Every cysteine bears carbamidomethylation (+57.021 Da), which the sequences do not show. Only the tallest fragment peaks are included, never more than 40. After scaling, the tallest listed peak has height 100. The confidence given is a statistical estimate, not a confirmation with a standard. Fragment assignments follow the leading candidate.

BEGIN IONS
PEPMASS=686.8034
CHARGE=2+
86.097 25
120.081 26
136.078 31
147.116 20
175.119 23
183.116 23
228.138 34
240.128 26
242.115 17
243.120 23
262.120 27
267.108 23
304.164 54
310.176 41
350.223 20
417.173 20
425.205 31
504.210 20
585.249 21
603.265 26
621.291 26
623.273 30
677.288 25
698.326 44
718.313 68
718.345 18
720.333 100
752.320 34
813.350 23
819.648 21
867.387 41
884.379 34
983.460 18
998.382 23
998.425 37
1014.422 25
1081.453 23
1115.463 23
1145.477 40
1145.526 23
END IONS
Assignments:
mz,ion
86.097,Imm-L/I
120.081,Imm-F
136.078,Imm-Y
228.138,b2
310.176,y2
425.205,y3
698.326,y5
813.350,y6
884.379,y7
998.425,y8
1145.477,y9
Peptide: LNFNADCLDYK
Confidence: high, 90%
Modified residues: only the fixed ones; Formula: C60H89N15O20S; Calculated mass: 1371.6129 Da; Explained intensity: 30%; Bonds covered: 7 of 10

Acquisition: Sample species: Homo sapiens. Recorded for this sample: strain: 201B7 induced pluripotent stem cell line (passage 32); material: cell lysate tryptic digest. Cleaved with trypsin. Acquired on TripleTOF 5600.